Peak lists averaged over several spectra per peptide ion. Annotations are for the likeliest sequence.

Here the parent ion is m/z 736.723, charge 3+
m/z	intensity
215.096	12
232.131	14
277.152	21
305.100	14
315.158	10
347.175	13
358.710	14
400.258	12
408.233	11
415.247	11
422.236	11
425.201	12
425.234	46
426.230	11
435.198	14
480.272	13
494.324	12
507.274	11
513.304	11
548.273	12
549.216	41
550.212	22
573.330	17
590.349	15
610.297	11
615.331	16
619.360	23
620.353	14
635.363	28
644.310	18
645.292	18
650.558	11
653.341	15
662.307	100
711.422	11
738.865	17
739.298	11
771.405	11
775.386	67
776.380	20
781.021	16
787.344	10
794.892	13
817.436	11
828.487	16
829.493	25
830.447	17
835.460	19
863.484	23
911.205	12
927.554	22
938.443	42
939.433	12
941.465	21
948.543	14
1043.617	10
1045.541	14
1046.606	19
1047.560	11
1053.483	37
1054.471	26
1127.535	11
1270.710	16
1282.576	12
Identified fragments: y2 +GR at 232.131, y3 +D at 347.175, y5 +DS at 549.216, y6 +I at 662.307, y7 +L at 775.386, y8 +Y at 938.443, y9 +D at 1053.483, b4 at 408.233, b8 at 828.487, b9 +V at 927.554, b12 +DID at 1270.710, y6-H2O at 644.310, y6-NH3 at 645.292, y13-NH3²⁺ at 738.865, y17-H2O²⁺ at 941.465, y19-NH3²⁺ at 1047.560, internal PLVD at 425.234, internal PIPLVD at 635.363, internal PLVDID at 653.341, y5 13C at 550.212, y7 13C at 776.380, y8 13C at 939.433, y9 13C at 1054.471
Rank 1: PNPVPIPLVDIDYLIDSDGR (0.90)
Formula: C100H158N24O32
Matched intensity: 53%
Bond coverage: 10 of 19

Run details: Sample from Zea mays. Fragmentation: CID.